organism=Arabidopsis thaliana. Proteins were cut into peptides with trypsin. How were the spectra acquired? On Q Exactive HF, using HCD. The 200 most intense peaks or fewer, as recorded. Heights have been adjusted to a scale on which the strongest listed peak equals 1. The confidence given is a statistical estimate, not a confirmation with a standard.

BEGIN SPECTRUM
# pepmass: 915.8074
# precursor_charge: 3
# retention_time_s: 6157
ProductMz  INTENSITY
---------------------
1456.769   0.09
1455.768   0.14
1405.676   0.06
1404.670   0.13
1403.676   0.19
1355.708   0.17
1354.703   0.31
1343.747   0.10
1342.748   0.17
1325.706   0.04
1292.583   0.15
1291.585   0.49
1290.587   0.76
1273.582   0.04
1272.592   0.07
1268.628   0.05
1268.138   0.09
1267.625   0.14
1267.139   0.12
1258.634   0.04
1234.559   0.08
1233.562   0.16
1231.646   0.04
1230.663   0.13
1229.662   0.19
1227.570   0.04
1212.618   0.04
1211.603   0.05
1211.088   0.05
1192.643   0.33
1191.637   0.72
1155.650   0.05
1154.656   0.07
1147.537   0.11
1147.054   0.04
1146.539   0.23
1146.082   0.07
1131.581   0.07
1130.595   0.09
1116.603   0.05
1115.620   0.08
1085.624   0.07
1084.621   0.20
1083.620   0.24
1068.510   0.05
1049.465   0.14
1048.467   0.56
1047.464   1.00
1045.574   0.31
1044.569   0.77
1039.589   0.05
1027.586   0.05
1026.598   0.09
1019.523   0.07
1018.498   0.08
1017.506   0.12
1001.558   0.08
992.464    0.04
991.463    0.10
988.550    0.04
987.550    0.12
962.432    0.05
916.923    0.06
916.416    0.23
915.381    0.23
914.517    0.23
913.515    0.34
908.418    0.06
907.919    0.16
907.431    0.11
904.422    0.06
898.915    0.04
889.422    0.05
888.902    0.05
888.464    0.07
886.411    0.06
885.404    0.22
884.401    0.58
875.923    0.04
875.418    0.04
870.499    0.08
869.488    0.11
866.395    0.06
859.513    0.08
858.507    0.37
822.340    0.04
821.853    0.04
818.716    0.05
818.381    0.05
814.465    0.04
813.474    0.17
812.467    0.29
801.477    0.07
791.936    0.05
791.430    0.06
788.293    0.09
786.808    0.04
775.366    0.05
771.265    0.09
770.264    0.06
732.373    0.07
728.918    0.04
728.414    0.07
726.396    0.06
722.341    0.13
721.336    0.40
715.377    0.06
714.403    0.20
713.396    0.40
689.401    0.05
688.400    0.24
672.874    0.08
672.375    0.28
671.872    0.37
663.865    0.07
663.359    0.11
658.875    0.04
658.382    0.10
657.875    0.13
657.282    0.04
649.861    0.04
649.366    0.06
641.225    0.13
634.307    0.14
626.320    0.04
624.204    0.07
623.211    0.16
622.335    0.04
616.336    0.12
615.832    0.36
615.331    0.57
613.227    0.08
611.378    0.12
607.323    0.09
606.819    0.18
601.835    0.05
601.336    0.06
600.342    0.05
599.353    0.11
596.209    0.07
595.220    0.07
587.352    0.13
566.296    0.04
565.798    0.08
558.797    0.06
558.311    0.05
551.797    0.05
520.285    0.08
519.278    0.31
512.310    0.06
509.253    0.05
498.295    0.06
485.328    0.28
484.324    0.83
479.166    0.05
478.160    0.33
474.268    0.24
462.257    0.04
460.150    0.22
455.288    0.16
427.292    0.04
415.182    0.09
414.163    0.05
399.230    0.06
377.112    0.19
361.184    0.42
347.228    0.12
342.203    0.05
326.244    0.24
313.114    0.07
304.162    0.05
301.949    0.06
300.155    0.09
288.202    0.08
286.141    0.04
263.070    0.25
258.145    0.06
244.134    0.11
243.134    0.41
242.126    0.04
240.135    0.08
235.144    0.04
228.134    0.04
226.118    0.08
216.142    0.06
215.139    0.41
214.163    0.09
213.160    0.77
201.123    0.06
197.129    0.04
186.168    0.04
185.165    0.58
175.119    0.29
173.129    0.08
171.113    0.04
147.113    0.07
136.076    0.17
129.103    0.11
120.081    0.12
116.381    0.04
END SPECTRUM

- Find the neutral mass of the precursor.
  Neutral mass: 2744.400 Da; formula: (m/z − 1.00728) × 3.

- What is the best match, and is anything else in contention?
  IVLEGVDKFNNLIGSVYYSDGDTVK (prob. 0.99)

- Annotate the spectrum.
  y(1) 147.11, y(3) 347.23, y(4) 462.26, y(5) 519.28, y(6) 634.31, y(7) 721.34, y(8) 884.40, y(9) 1047.46, y(10) 1146.54, y(11) 1233.56, y(12) 1290.59, y(13) 1403.68, y(23)²⁺ 1267.14, b(2) 213.16, b(3) 326.24, b(4) 455.29, b(5) 512.31, b(6) 611.38, b(7) 726.40, b(9) 1001.56, b(10) 1115.62, b(10)²⁺ 558.31, b(11) 1229.66, b(11)²⁺ 615.33, b(12) 1342.75, b(12)²⁺ 671.87, b(13)²⁺ 728.41, y(1)-H2O 129.10, y(8)-H2O 866.40, y(12)-H2O 1272.59, b(11)-NH3²⁺ 606.82, b(12)-NH3 1325.71, b(12)-NH3²⁺ 663.36, b(15)-H2O²⁺ 791.43, a(2) 185.17, a(4) 427.29, int(IG) 171.11, int(TV-CO) 173.13, int(TV) 201.12, int(LE-CO) 215.14, int(NL) 228.13, int(IGS-H2O) 240.14, int(LE) 243.13, int(IGS) 258.15, int(EGV) 286.14, int(LEG) 300.16, int(VLE) 342.20, Imm-F 120.08, Imm-Y 136.08, a(2) 13C 186.17, b(2) 13C 214.16, int(LE-CO) 13C 216.14, int(LE) 13C 244.13, y(5) 13C 520.29, b(11)-NH3²⁺ 13C 607.32, b(11)²⁺ 13C 615.83, b(11)²⁺ 13C2 616.34, b(12)-NH3²⁺ 13C 663.87, b(12)²⁺ 13C 672.38, b(12)²⁺ 13C2 672.87, y(7) 13C 722.34, b(13)²⁺ 13C 728.92, b(15)-H2O²⁺ 13C 791.94, y(8) 13C 885.40, y(8) 13C2 886.41, y(9) 13C 1048.47, y(9) 13C2 1049.47, y(10) 13C 1147.54, b(11) 13C 1230.66, y(11) 13C 1234.56, y(12) 13C 1291.59, y(12) 13C2 1292.58, b(12) 13C 1343.75, y(13) 13C 1404.67, y(13) 13C2 1405.68
Probably mixed in: M(ox)DNTYFGEGLTLLGER (2+), giving y(1) 175.12, b(2) 263.07, y(2) 304.16, y(3) 361.18, b(3) 377.11, y(4) 474.27, b(4) 478.16, y(5) 587.35, b(5) 641.23, y(6) 688.40, b(6) 788.29, y(8) 858.51, y(9) 987.55, y(10) 1044.57, y(11) 1191.64, y(12) 1354.70